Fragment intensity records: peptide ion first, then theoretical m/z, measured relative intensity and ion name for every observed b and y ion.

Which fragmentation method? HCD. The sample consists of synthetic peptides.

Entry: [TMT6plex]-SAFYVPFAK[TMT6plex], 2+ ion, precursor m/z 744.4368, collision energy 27
{317.202, 1000} [b1]
{376.276, 1300} [y1]
{388.239, 1600} [b2]
{447.313, 800} [y2]
{535.308, 1801} [b3]
{594.381, 300} [y3]
{691.434, 10000} [y4]
{698.371, 3101} [b4]
{790.502, 1600} [y5]
{797.440, 6699} [b5]
{953.566, 900} [y6]
{1041.561, 200} [b7]
{1100.634, 500} [y7]
{1112.598, 300} [b8]
{1171.671, 300} [y8]

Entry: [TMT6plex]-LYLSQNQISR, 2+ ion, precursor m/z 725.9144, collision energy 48
{175.119, 6001} [y1]
{262.151, 1600} [y2]
{343.254, 10000} [b1]
{375.235, 1000} [y3]
{503.294, 700} [y4]
{506.318, 9902} [b2]
{617.337, 500} [y5]
{619.402, 4800} [b3]
{706.434, 3201} [b4]
{832.427, 1100} [y7]
{834.492, 1700} [b5]
{945.511, 700} [y8]
{948.535, 700} [b6]
{1108.575, 700} [y9]

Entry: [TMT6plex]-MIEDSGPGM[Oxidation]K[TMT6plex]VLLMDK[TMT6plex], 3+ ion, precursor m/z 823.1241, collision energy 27
{361.211, 2727} [b1]
{376.276, 10000} [y1]
{474.295, 909} [b2]
{491.303, 909} [y2]
{603.337, 909} [b3]
{622.343, 1818} [y3]
{652.922, 909} [y7++]
{718.364, 5454} [b4]
{735.427, 1818} [y4]
{760.896, 1818} [b10++]
{803.477, 1818} [y10++]
{810.430, 3635} [b11++]
{848.511, 2727} [y5]
{866.973, 1818} [b12++]
{875.504, 5454} [y12++]
{923.515, 909} [b13++]
{933.017, 909} [y13++]
{1046.548, 2727} [b15++]

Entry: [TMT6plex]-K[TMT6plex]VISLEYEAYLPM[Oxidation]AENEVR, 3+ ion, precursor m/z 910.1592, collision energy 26
{175.119, 300} [y1]
{274.187, 400} [y2]
{343.752, 100} [b2++]
{400.294, 600} [b3++]
{403.230, 100} [y3]
{443.810, 400} [b4++]
{481.224, 3000} [y8++]
{500.352, 700} [b5++]
{517.273, 300} [y4]
{537.766, 500} [y9++]
{564.873, 2500} [b6++]
{646.405, 1700} [b7++]
{710.926, 4700} [b8++]
{717.353, 300} [y6]
{746.445, 10000} [b9++]
{799.581, 200} [b3]
{827.976, 8501} [b10++]
{864.388, 300} [y7]
{884.518, 5801} [b11++]
{961.441, 6401} [y8]
{1074.525, 1000} [y9]
{1237.588, 500} [y10]
{1308.625, 400} [y11]
{1420.845, 100} [b8]
{1437.668, 100} [y12]
{1491.882, 100} [b9]
{1600.731, 100} [y13]
{1654.946, 100} [b10]
{1768.030, 100} [b11]

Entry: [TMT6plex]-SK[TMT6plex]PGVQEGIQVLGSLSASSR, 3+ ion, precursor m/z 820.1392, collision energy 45
{175.119, 3501} [y1]
{262.151, 700} [y2]
{317.202, 2200} [b1]
{337.734, 1600} [b2++]
{349.183, 800} [y3]
{386.260, 600} [b3++]
{414.771, 3101} [b4++]
{420.220, 800} [y4]
{464.305, 2800} [b5++]
{507.252, 1600} [y5]
{528.334, 4900} [b6++]
{592.856, 4199} [b7++]
{620.336, 1100} [y6]
{621.366, 10000} [b8++]
{674.460, 2700} [b2]
{677.908, 2300} [b9++]
{707.368, 1200} [y7]
{741.938, 1801} [b10++]
{764.390, 5698} [y8]
{766.407, 500} [y15++]
{771.513, 600} [b3]
{828.534, 1100} [b4]
{877.474, 4199} [y9]
{927.603, 1200} [b5]
{976.542, 2300} [y10]
{1055.661, 900} [b6]
{1104.601, 1899} [y11]
{1184.704, 600} [b7]
{1217.685, 400} [y12]
{1241.725, 1200} [b8]
{1274.706, 1100} [y13]
{1354.809, 300} [b9]
{1403.749, 500} [y14]
{1784.950, 200} [y18]

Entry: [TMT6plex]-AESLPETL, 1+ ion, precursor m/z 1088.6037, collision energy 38
{132.102, 200} [y1]
{233.150, 300} [y2]
{301.207, 2500} [b1]
{430.250, 6099} [b2]
{459.245, 400} [y4]
{517.282, 10000} [b3]
{630.366, 2200} [b4]
{727.419, 100} [b5]
{856.461, 200} [b6]

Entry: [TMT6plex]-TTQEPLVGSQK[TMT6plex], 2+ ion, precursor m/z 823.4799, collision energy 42
{331.218, 7402} [b1]
{376.276, 7002} [y1]
{432.266, 5098} [b2]
{479.300, 100} [y7++]
{504.334, 2900} [y2]
{560.324, 8301} [b3]
{591.366, 2900} [y3]
{648.388, 10000} [y4]
{689.367, 10000} [b4]
{747.456, 3601} [y5]
{786.419, 2800} [b5]
{860.540, 900} [y6]
{899.504, 3701} [b6]
{957.593, 6602} [y7]
{998.572, 1600} [b7]
{1055.593, 400} [b8]
{1086.636, 600} [y8]
{1142.625, 400} [b9]
{1214.694, 200} [y9]
{1315.742, 500} [y10]

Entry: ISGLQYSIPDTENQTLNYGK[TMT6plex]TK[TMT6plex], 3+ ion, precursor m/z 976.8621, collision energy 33
{258.145, 1600} [b3]
{371.229, 400} [b4]
{376.276, 1600} [y1]
{477.323, 800} [y2]
{499.287, 400} [b5]
{527.837, 400} [y5++]
{584.858, 400} [y6++]
{691.924, 800} [y8++]
{755.953, 400} [y9++]
{812.975, 800} [y10++]
{891.603, 800} [y4]
{928.020, 1600} [y12++]
{985.533, 400} [y13++]
{1034.060, 10000} [y14++]
{1090.602, 400} [y15++]
{1134.118, 800} [y16++]
{1168.709, 800} [y6]
{1215.650, 800} [y17++]

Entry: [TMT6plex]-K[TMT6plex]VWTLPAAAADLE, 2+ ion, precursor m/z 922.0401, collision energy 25
{261.145, 300} [y2]
{447.209, 100} [y4]
{518.246, 200} [y5]
{587.428, 200} [b1]
{589.283, 200} [y6]
{592.384, 100} [b6++]
{627.902, 800} [b7++]
{663.421, 1700} [b8++]
{686.497, 200} [b2]
{698.939, 3000} [b9++]
{734.458, 2800} [b10++]
{757.373, 1400} [y8]
{791.971, 10000} [b11++]
{848.514, 4700} [b12++]
{870.457, 200} [y9]
{872.576, 200} [b3]
{973.624, 400} [b4]
{1086.708, 2000} [b5]
{1254.797, 300} [b7]
{1325.835, 400} [b8]
{1396.872, 200} [b9]
{1467.909, 100} [b10]
{1582.936, 100} [b11]

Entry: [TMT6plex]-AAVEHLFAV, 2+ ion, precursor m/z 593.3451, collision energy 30
{189.123, 200} [y2]
{336.192, 200} [y3]
{369.211, 10000} [b5++]
{372.244, 100} [b2]
{425.753, 6201} [b6++]
{471.313, 300} [b3]
{499.287, 3201} [b7++]
{534.806, 2000} [b8++]
{600.355, 2300} [b4]
{737.414, 1400} [b5]
{850.498, 300} [b6]